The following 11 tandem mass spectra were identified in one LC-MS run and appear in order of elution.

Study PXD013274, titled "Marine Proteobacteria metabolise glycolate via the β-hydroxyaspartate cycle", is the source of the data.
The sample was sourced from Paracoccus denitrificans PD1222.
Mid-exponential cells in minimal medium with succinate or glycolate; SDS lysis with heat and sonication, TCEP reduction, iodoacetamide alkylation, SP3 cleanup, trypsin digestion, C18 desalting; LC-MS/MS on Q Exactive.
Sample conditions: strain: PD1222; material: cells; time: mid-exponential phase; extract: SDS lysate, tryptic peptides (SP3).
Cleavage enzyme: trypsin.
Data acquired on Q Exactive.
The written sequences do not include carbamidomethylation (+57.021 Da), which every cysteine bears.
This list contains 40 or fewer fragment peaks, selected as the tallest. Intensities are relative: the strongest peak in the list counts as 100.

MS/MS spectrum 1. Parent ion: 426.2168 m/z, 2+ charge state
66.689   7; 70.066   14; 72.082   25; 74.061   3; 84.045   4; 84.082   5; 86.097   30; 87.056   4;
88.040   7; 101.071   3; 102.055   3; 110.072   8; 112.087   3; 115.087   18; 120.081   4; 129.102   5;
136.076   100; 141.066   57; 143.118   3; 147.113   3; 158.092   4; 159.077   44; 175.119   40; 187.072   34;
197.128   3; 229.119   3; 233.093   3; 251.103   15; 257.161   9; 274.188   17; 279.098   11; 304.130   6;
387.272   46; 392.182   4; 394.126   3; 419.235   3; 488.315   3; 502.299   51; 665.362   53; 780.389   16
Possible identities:
1) ADYDIVR (prob. 99%)
Matched peaks:
175.119	y1
274.188	y2
387.272	y3
502.299	y4
665.362	y5
780.389	y6
187.072	b2
158.092	y1-NH3
257.161	y2-NH3
159.077	a2
229.119	internal-DI
251.103	internal-DY-CO
279.098	internal-DY
392.182	internal-YDI
394.126	internal-DYD
72.082	imm V
86.097	imm L/I
88.040	imm D
112.087	imm R-NH3
136.076	imm Y

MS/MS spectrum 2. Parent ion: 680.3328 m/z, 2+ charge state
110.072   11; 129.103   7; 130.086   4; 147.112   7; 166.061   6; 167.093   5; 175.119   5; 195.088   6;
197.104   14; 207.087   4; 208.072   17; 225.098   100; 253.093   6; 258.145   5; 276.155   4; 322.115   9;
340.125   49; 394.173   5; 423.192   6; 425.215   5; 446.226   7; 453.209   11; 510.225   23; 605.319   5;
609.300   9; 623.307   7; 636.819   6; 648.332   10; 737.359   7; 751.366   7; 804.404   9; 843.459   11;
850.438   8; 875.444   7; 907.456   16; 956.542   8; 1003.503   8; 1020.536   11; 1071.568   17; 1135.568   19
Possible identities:
1) SHDLGVQISM(+15.99)EK (prob. 99%)
Matched peaks:
147.112	y1
276.155	y2
423.192	y3
623.307	y5
751.366	y6
907.456	y8
1020.536	y9
1135.568	y10
636.819	y11++
225.098	b2
340.125	b3
453.209	b4
510.225	b5
609.300	b6
737.359	b7
850.438	b8
129.103	y1-H2O
130.086	y1-NH3
258.145	y2-H2O
446.226	y4-CH4SO
843.459	y8-CH4SO
956.542	y9-CH4SO
1071.568	y10-CH4SO
207.087	b2-H2O
322.115	b3-H2O
197.104	a2
425.215	a4
648.332	p-CH4SO++
253.093	internal-HD
110.072	imm H

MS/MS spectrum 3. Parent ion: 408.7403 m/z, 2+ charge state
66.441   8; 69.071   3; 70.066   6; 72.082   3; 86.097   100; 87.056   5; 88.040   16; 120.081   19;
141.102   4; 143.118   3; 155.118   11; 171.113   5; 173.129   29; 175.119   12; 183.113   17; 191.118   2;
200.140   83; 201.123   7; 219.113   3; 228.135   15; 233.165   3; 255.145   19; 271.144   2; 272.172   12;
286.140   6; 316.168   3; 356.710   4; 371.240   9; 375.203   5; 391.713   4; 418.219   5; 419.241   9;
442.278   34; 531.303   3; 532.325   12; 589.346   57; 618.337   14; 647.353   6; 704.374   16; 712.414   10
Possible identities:
1) NLFAVPR (prob. 99%)
Matched peaks:
175.119	y1
272.172	y2
371.240	y3
442.278	y4
589.346	y5
228.135	b2
375.203	b3
255.145	y2-NH3
87.056	a1
200.140	a2
191.118	internal-FA-CO
219.113	internal-FA
70.066	imm P
72.082	imm V
86.097	imm L/I
120.081	imm F
Another precursor seems to contribute: IGDLPFR [z=2] - b2 171.113, b3 286.140, y3 419.241, y4 532.325, y5 647.353, y6 704.374

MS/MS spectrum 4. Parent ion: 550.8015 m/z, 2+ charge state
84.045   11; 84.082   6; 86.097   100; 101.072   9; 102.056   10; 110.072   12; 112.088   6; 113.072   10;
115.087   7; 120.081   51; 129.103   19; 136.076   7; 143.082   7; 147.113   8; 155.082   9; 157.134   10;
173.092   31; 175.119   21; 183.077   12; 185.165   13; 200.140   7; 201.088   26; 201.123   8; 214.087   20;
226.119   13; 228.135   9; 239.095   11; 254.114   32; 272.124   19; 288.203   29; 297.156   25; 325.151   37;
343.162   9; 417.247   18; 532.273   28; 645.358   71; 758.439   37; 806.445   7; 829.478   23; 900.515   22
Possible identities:
1) EAAAILDELR (prob. 99%)
Matched peaks:
175.119	y1
288.203	y2
417.247	y3
532.273	y4
645.358	y5
758.439	y6
829.478	y7
900.515	y8
201.088	b2
272.124	b3
343.162	b4
183.077	b2-H2O
254.114	b3-H2O
325.151	b4-H2O
102.056	a1
173.092	a2
115.087	internal-AA-CO
143.082	internal-AA
84.045	imm E-H2O
86.097	imm L/I
112.088	imm R-NH3

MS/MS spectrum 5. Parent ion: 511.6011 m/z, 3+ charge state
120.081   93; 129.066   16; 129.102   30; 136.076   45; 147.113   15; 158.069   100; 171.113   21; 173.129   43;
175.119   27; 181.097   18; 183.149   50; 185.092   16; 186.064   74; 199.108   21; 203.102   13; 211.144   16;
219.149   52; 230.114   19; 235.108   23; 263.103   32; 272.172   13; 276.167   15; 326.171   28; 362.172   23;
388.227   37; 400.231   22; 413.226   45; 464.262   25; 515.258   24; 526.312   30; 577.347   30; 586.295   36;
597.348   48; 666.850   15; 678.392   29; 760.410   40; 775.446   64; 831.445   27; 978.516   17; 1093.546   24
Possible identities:
1) GATPLDFAYAIHTR (prob. 99%)
Matched peaks:
175.119	y1
276.167	y2
413.226	y3
526.312	y4
597.348	y5
760.410	y6
831.445	y7
978.516	y8
1093.546	y9
129.066	b2
230.114	b3
326.171	internal-PLD
120.081	imm F
136.076	imm Y

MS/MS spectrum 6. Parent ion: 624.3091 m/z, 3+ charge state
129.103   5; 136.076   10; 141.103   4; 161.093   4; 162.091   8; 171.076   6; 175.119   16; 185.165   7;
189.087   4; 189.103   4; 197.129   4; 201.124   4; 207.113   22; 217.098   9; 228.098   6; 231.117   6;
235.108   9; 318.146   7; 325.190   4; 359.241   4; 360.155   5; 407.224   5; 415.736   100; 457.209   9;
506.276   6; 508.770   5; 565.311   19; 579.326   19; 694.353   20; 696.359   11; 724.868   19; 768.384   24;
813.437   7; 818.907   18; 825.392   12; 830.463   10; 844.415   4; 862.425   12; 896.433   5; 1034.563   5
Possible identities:
1) FSTSGFDLADPARPFSR (prob. 99%)
Matched peaks:
175.119	y1
506.276	y4
830.463	y7
415.736	y7++
508.770	y9++
565.311	y10++
696.359	y12++
724.868	y13++
768.384	y14++
818.907	y15++
862.425	y16++
235.108	b2
813.437	y7-NH3
407.224	y7-NH3++
217.098	b2-H2O
318.146	b3-H2O
207.113	a2
161.093	internal-ST-CO
171.076	internal-ST-H2O
189.087	internal-ST

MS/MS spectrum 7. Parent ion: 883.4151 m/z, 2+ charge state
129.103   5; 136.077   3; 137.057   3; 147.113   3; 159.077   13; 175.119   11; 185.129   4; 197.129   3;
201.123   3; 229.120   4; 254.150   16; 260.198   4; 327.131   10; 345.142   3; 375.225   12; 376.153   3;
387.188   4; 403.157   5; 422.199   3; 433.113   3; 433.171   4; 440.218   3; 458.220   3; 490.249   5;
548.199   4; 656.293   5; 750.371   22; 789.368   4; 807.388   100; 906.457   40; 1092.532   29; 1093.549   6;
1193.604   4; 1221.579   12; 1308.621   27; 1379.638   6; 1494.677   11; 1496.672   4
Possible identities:
1) GTIDASEWVGPYDDLK (prob. 99%)
Matched peaks:
147.113	y1
260.198	y2
375.225	y3
490.249	y4
750.371	y6
807.388	y7
906.457	y8
1092.532	y9
1221.579	y10
1308.621	y11
1379.638	y12
1494.677	y13
159.077	b2
387.188	b4
458.220	b5
129.103	y1-H2O
789.368	y7-H2O
254.150	b3-H2O
440.218	b5-H2O
656.293	b7-H2O
201.123	internal-ID-CO
229.120	internal-ID
376.153	internal-PYD
433.171	internal-GPYD
136.077	imm Y

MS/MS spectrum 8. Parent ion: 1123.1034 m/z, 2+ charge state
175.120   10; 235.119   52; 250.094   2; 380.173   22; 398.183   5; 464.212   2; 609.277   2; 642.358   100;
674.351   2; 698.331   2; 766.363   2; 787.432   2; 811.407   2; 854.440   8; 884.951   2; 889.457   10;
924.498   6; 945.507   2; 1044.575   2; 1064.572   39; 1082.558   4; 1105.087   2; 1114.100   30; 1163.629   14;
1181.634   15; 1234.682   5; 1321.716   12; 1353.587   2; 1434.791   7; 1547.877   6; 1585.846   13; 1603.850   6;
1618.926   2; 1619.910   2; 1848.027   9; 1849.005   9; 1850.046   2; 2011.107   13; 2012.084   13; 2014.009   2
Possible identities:
1) HPYTQALLSAVPIPDPQLER (prob. 99%)
Matched peaks:
175.120	y1
642.358	y5
854.440	y7
1064.572	y9
1234.682	y11
1321.716	y12
1434.791	y13
1547.877	y14
1618.926	y15
1848.027	y17
2011.107	y18
235.119	b2
398.183	b3
698.331	b6
811.407	b7
924.498	b8
1082.558	b10
1181.634	b11
1603.850	b15
380.173	b3-H2O
609.277	b5-H2O
1585.846	b15-H2O
1114.100	p-H2O++
464.212	internal-YTQA
674.351	internal-PYTQAL

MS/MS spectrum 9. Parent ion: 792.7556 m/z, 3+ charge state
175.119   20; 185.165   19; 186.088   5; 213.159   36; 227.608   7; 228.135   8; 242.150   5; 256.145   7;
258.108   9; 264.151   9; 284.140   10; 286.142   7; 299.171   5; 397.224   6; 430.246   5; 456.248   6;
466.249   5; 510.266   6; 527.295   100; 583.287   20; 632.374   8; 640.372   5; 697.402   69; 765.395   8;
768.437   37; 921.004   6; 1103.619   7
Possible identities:
1) ADPWLSIIGIQEDGLAGLPPASR (prob. 90%)
Matched peaks:
175.119	y1
430.246	y4
527.295	y5
264.151	y5++
697.402	y7
768.437	y8
583.287	b5
510.266	y5-NH3
765.395	b7-H2O
242.150	internal-IQ
256.145	internal-PW-CO
258.108	internal-QE
284.140	internal-PW
286.142	internal-DGL
299.171	internal-GIQ
397.224	internal-PWL

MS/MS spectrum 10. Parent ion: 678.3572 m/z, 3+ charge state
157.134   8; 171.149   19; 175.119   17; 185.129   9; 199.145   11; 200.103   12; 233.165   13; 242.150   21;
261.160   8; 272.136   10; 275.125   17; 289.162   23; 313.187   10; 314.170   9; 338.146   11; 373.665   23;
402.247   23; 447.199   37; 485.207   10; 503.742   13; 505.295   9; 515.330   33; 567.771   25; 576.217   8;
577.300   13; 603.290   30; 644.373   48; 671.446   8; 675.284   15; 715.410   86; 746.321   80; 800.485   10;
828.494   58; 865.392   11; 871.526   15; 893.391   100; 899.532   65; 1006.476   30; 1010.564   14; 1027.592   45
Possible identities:
1) HHEGDVAFIQALAELLNR (prob. 99%)
Matched peaks:
175.119	y1
289.162	y2
402.247	y3
515.330	y4
644.373	y5
715.410	y6
828.494	y7
899.532	y8
1027.592	y9
275.125	b2
576.217	b5
675.284	b6
338.146	b6++
746.321	b7
373.665	b7++
893.391	b8
447.199	b8++
1006.476	b9
503.742	b9++
567.771	b10++
603.290	b11++
272.136	y2-NH3
1010.564	y9-NH3
505.295	y9-H2O++
865.392	a8
157.134	internal-AL-CO
185.129	internal-AL
200.103	internal-QA
233.165	internal-FI-CO
242.150	internal-IQ
261.160	internal-FI
313.187	internal-IQA
314.170	internal-LAE

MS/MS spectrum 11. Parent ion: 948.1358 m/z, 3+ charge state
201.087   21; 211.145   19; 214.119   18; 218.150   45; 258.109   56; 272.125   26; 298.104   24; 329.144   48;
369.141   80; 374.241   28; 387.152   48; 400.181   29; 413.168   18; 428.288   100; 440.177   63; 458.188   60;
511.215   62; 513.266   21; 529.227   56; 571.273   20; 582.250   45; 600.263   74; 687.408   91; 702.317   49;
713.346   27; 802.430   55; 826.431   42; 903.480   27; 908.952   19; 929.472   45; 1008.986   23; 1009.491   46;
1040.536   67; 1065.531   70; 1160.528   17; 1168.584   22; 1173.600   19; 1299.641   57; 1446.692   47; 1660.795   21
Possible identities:
1) EADAAAALIAEGVDVFMQHTDSTAPLAK (prob. 99%)
Matched peaks:
218.150	y2
428.288	y4
687.408	y7
802.430	y8
903.480	y9
1040.536	y10
1168.584	y11
1299.641	y12
1446.692	y13
1660.795	y15
908.952	y17++
1008.986	y19++
1065.531	y20++
201.087	b2
387.152	b4
458.188	b5
529.227	b6
600.263	b7
713.346	b8
826.431	b9
298.104	b3-H2O
369.141	b4-H2O
440.177	b5-H2O
511.215	b6-H2O
582.250	b7-H2O
211.145	internal-PL
214.119	internal-AAA
258.109	internal-ADA
272.125	internal-GVD
329.144	internal-ADAA
1009.491	y19++ 13C